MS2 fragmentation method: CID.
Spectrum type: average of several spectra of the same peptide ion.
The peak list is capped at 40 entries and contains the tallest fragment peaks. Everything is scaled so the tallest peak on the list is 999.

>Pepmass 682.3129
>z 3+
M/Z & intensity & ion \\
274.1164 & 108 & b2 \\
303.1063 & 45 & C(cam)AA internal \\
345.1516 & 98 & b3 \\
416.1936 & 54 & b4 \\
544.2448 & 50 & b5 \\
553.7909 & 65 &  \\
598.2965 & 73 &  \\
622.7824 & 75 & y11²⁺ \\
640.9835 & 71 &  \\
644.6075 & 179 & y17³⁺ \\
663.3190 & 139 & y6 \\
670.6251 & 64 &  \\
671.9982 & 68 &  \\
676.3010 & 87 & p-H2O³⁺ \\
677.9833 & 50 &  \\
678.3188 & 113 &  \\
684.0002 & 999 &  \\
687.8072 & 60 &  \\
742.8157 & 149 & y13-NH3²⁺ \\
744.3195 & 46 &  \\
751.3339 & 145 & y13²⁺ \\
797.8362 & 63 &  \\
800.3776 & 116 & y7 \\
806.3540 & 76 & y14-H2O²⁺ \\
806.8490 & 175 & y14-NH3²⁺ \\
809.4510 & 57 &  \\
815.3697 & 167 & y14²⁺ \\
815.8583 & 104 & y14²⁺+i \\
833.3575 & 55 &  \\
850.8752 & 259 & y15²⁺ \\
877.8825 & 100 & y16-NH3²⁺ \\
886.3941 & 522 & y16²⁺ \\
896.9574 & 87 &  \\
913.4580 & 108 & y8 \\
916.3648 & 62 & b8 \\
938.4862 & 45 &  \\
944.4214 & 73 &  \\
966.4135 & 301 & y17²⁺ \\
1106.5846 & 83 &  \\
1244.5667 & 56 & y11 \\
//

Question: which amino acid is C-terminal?
K (lysine).

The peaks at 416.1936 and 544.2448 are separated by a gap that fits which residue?
Gap 128.0512: glutamine (Q), residue mass 128.0586.

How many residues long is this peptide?
Length: 18 residues.

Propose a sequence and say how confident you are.
LC(cam)AAQQEDESLHTTEANK (prob. 99%)